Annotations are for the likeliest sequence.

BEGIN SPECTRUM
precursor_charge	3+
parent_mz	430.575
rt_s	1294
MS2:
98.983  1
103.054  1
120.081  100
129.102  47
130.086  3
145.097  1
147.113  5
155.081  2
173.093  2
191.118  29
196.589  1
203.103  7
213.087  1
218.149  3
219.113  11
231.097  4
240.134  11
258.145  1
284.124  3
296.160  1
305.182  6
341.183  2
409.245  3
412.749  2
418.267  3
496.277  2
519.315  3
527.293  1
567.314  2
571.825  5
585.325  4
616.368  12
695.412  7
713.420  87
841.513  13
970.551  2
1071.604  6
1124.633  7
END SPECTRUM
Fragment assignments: F immonium = 120.081, y(1)-H2O+ = 129.102, y(1)-NH3+ = 130.086, int AT-CO = 145.097, y(1)+ = 147.113, int AT-H2O = 155.081, int AT = 173.093, a(2)+ = 191.118, int TE-CO = 203.103, int TE-H2O = 213.087, y(2)+ = 218.149, b(2)+ = 219.113, int TE = 231.097, int EK-H2O = 240.134, int EK = 258.145, int PPT = 296.160, y(3)+ = 305.182, int PPTI = 409.245, y(8)-NH3++ = 412.749, y(4)+ = 418.267, int PPTIS = 496.277, y(5)+ = 519.315, int PPTISA = 567.314, y(11)++ = 571.825, y(6)+ = 616.368, y(7)-H2O+ = 695.412, y(7)+ = 713.420, y(8)+ = 841.513, y(9)+ = 970.551, y(10)+ = 1071.604, y(11)-H2O+ = 1124.633
Peptide call: FATEKPPTISAK - 99%
Modified residues: none | Calculated monoisotopic mass: 1288.7027 Da | Backbone bonds with an ion: 11 of 11 | Protein: NUP133 protein (SMACR_06181, A0A8S8ZYP3) | Observed mass: 1288.703 Da

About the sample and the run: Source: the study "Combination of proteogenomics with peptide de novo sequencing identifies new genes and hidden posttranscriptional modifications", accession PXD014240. Organism: Sordaria macrospora. Conditions of this sample: strain: R19027 (wild type); genotype: wild type; genome: PRJNA391581; material: mycelium; time: 7 days; medium: BMM liquid medium; method: trypsin digestion, pH 8. The peptides result from digestion with trypsin.